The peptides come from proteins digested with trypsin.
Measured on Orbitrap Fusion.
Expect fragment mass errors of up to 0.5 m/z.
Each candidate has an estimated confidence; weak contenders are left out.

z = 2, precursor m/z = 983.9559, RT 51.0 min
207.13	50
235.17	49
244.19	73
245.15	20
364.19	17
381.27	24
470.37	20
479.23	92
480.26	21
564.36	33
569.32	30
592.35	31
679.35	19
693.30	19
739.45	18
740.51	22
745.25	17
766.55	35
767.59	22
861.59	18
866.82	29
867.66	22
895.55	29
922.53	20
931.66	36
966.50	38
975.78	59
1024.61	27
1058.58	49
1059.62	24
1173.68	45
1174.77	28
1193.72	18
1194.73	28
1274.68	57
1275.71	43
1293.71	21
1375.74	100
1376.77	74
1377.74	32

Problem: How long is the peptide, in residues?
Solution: Residues: 17.

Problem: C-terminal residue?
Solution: The residue is lysine (K).

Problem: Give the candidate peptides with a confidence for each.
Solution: SFEDITTDYESGQLHPK (99%)

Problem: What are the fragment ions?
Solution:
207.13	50 a2
235.17	49 b2
244.19	73 y2
245.15	20 ?
364.19	17 b3
381.27	24 y3
470.37	20 ?
479.23	92 b4
480.26	21 b4 isotope
564.36	33 a5
569.32	30 ?
592.35	31 b5
679.35	19 y6 or y12-H2O 2+
693.30	19 b6
739.45	18 ?
740.51	22 ?
745.25	17 y13 2+
766.55	35 y7
767.59	22 y7 isotope
861.59	18 ?
866.82	29 ?
867.66	22 ?
895.55	29 y8
922.53	20 ?
931.66	36 ?
966.50	38 ?
975.78	59 ?
1024.61	27 ?
1058.58	49 y9
1059.62	24 y9 isotope
1173.68	45 y10
1174.77	28 y10 isotope
1193.72	18 ?
1194.73	28 ?
1274.68	57 y11
1275.71	43 y11 isotope
1293.71	21 ?
1375.74	100 y12
1376.77	74 y12 isotope
1377.74	32 ?

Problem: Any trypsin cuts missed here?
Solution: There are none.

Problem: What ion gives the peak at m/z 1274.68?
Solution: The m/z 1274.68 peak is y11, meaning the last 11 residues (TDYESGQLHPK), charge 1+.